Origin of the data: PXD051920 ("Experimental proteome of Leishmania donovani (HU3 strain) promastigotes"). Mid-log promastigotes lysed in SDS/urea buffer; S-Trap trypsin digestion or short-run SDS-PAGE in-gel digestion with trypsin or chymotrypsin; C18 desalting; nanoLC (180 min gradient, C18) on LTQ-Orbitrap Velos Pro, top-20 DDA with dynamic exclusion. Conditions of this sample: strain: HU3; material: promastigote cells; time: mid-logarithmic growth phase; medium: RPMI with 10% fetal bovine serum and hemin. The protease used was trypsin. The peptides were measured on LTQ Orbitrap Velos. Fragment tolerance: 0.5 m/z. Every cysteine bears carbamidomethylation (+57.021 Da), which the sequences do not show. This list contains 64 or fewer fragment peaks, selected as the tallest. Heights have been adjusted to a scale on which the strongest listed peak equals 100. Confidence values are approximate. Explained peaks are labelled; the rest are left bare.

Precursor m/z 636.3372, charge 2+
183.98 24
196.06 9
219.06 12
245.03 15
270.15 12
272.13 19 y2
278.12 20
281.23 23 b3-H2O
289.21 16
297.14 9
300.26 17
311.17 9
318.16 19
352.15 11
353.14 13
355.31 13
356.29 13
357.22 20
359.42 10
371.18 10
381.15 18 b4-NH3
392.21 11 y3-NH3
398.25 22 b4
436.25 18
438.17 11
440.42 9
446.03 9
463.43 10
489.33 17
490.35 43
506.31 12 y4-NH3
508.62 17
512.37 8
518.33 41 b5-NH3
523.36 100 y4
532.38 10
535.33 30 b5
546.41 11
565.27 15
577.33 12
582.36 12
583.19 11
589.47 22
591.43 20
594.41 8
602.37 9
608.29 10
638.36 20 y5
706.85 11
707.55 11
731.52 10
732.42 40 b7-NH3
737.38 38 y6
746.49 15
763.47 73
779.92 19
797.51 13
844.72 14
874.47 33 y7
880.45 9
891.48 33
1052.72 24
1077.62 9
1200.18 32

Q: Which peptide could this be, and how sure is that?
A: QGLVHVDNHPR
ID confidence: 98%
Other contenders: none close